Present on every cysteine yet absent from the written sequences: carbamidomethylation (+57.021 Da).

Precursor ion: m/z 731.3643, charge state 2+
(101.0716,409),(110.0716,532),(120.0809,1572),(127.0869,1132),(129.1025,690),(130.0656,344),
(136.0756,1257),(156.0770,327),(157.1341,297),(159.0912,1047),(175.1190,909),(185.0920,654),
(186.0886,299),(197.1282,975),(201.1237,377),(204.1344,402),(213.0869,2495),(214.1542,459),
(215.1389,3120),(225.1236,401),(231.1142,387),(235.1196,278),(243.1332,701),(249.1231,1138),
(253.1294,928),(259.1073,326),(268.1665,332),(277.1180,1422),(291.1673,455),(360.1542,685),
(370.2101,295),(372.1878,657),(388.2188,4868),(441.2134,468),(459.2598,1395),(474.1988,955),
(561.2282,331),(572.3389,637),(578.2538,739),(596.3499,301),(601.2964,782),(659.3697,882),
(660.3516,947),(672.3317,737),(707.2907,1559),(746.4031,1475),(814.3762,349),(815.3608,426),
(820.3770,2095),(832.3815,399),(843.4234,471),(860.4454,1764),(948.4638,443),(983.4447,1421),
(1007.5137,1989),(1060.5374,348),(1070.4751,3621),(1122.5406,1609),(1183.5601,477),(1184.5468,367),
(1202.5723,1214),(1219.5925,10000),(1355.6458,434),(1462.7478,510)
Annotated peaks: y(2) +GK (204.1344), y(3) +S (291.1673), y(4) +P (388.2188), y(5) +A (459.2598), y(6) +L (572.3389), y(7) +S (659.3697), y(8) +S (746.4031), y(9) +N (860.4454), y(10) +F (1007.5137), y(11) +D (1122.5406), y(12) +P (1219.5925), b(2) +EL (243.1332), y(1)-H2O (129.1025), y(4)-H2O (370.2101), y(9)-NH3 (843.4234), y(12)-NH3 (1202.5723), y(12)-H2O^2+ (601.2964), b(2)-H2O (225.1236), a(2) (215.1389), internal-PS (185.0920), internal-SL (201.1237), internal-PD (213.0869), internal-PDF (360.1542), internal-PDFN (474.1988), internal-PDFNS (561.2282), F immonium (120.0809)
Peptide call: ELPDFNSSLAPSGK [0.99]
Modifications: none; Elemental formula: C64H100N16O23; Monoisotopic mass: 1460.7147 Da; Error: -0.5 ppm; Explained intensity: 58%; Cleavages seen: 11 of 13; Protein: Dihydrolipoyllysine-residue acetyltransferase component of pyruvate dehydrogenase complex (aceF, Q59638); Species: Pseudomonas aeruginosa; Precursor neutral mass: 1460.714 Da; Stretches of unproven order: E1-L2, G13-K14

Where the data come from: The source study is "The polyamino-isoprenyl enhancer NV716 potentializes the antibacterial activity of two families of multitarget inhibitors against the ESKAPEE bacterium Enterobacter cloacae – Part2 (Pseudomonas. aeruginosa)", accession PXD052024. In terms of species, the sample is from Pseudomonas aeruginosa BWHPSA046. The sample: strain: PAO1; material: total cell lysate; extract: streptavidin enrichment of desthiobiotin-clicked proteins. Digestion of the proteins employed trypsin. Which instrument? Q Exactive Plus. Where isotope peaks gave a fragment's charge, it was converted to its singly charged m/z.